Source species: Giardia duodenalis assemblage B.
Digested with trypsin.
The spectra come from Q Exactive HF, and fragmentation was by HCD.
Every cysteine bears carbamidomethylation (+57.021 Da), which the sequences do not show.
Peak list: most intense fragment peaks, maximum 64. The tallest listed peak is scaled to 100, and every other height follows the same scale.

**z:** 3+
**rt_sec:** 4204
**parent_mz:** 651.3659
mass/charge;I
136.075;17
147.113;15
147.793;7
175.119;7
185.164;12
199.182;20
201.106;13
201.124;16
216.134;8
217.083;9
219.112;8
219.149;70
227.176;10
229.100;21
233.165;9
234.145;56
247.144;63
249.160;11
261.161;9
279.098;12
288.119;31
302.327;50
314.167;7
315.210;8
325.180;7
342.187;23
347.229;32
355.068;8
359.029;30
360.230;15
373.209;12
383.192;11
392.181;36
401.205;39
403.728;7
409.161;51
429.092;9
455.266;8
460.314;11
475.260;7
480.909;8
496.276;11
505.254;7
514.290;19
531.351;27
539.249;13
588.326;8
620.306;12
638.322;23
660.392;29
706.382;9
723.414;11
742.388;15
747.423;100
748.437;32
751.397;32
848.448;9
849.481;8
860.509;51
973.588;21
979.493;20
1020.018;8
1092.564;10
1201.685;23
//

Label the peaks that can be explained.
ion	m/z
immonium Y	136.075
y1	147.113
int LL-CO	199.182
int PM-CO	201.106
int LS	201.124
y2-H2O	216.134
int SE	217.083
a2	219.149
int LL	227.176
int PM	229.100
int FI-CO	233.165
y2	234.145
b2	247.144
int FI	261.161
int YD	279.098
int SEA	288.119
int LPM	342.187
y3	347.229
b3	360.230
int IYD	392.181
int LSEA	401.205
int LPML	455.266
y4	460.314
y5	531.351
int FIYD	539.249
b5-H2O	620.306
b5	638.322
y6	660.392
y7	747.423
b6	751.397
b7	848.448
y8	860.509
y9	973.588
b8	979.493
y11	1201.685

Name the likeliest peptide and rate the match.
VFIYDLPMLLSEALISK - 0.99